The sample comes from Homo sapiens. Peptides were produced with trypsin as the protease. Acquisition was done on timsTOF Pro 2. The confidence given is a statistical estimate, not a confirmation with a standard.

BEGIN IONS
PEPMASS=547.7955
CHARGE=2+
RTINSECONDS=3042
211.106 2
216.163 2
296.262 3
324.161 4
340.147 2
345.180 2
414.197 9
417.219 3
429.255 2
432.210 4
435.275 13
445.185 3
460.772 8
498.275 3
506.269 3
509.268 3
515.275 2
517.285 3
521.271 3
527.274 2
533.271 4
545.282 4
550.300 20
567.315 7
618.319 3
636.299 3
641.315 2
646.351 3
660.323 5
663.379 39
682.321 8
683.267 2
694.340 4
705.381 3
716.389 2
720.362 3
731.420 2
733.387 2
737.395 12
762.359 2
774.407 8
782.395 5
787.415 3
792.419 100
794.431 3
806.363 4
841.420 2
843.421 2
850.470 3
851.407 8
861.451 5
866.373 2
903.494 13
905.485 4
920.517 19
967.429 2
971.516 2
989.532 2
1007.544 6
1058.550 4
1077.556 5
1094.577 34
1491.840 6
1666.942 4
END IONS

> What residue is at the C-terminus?
Arginine, symbol R.

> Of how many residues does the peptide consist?
Length: 9 residues.

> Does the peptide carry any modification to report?
None to report.

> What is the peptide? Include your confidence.
1. SSKELDFLR | very high

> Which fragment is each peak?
[(345.180, "internal SKE"), (414.197, "b_4-H2O"), (432.210, "b_4"), (435.275, "y_3"), (460.772, "y_7²⁺"), (527.274, "b_5-H2O"), (533.271, "y_4-NH3"), (550.300, "y_4"), (646.351, "y_5-NH3"), (660.323, "b_6"), (663.379, "y_5"), (774.407, "y_6-H2O"), (792.419, "y_6"), (903.494, "y_7-NH3"), (920.517, "y_7"), (989.532, "y_8-H2O"), (1007.544, "y_8")]

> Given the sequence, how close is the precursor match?
The error is -0.3 ppm relative to the theoretical m/z of 547.7957.

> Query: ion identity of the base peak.
That peak, m/z 792.419, is y_6: the last 6 residues (ELDFLR), charge 1+.

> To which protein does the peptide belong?
Periplakin (PPL, O60437), residues 1554 to 1562.

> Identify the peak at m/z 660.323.
m/z 660.323 is labelled b_6, which refers to the first 6 residues (SSKELD), charge 1+.